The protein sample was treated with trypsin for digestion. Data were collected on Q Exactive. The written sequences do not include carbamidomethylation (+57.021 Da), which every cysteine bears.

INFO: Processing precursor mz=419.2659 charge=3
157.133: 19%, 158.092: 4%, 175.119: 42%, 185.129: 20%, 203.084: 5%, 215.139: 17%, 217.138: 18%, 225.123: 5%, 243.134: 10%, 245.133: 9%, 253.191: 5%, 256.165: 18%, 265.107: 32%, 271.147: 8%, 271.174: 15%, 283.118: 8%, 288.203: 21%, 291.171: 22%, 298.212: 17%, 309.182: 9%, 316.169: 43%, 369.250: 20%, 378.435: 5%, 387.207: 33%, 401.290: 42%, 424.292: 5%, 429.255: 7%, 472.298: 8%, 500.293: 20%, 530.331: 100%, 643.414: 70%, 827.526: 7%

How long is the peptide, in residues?
A total of 11 residues.

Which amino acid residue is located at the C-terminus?
R, that is, arginine.

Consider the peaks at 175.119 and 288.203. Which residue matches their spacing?
Gap 113.084: leucine or isoleucine (L/I), residue mass 113.084.

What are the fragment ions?
y1 175.12
y2 288.20
y3 401.29
y4 530.33
y5 643.41
b2 185.13
b3 316.17
b4 429.26
b5 500.29
y1-NH3 158.09
y2-NH3 271.17
a2 157.13
a5 472.30
int AM 203.08
int LE-CO 215.14
int ML-CO 217.14
int LE-H2O 225.12
int LE 243.13
int ML 245.13
int LAI 298.21
int AMLA 387.21

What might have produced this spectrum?
LAMLAILELLR 0.99

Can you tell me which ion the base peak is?
The signal at m/z 530.331 corresponds to y4, namely the last 4 residues (ELLR), charge 1+.

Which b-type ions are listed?
b2, b3, b4 and b5.

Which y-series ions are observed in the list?
y1, y2, y3, y4 and y5.